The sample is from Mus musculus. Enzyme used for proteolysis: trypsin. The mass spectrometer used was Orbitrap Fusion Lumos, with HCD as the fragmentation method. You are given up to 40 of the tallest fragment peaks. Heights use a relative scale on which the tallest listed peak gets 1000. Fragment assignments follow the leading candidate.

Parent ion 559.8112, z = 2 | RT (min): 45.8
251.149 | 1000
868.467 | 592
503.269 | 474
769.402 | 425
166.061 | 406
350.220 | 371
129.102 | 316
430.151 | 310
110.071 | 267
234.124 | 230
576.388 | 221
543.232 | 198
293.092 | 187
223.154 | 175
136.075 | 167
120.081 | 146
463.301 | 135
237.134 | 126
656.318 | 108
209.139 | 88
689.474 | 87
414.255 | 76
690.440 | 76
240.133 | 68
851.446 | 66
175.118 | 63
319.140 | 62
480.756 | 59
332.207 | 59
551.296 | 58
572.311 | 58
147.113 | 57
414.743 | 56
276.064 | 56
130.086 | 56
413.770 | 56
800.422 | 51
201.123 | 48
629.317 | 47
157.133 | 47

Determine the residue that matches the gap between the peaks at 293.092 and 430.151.
For a gap of 137.059, the match is histidine (H), with residue mass 137.059.

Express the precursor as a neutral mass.
The value is 1117.608 Da, the product of (m/z − 1.00728) and 2.

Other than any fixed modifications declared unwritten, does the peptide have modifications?
Modified: yes (carbamidomethylation on C9).

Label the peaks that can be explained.
y2 +NC[+57.0215] (293.09); y3 +H (430.15); y4 +L (543.23); y5 +I (656.32); y6 +L (769.40); y7 +V (868.47); y8++ +H (503.27); b2 +IH (251.15); b3 +V (350.22); b4 +L (463.30); b5 +I (576.39); b6 +L (689.47); b7++ +H (413.77); y2-NH3 (276.06); y7-NH3 (851.45); b3-H2O (332.21); a2 (223.15); precursor-NH3++ (551.30); HV-CO internal (209.14); HV internal (237.13); immonium H (110.07)

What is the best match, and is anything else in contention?
IHVLILHNC[+57.0215]
Match confidence: 99%

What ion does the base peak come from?
Peak m/z 251.149 -> b2: the first 2 residues (IH), charge 1+.

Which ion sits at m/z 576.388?
The identity of the m/z 576.388 peak is b5: the first 5 residues (IHVLI), charge 1+.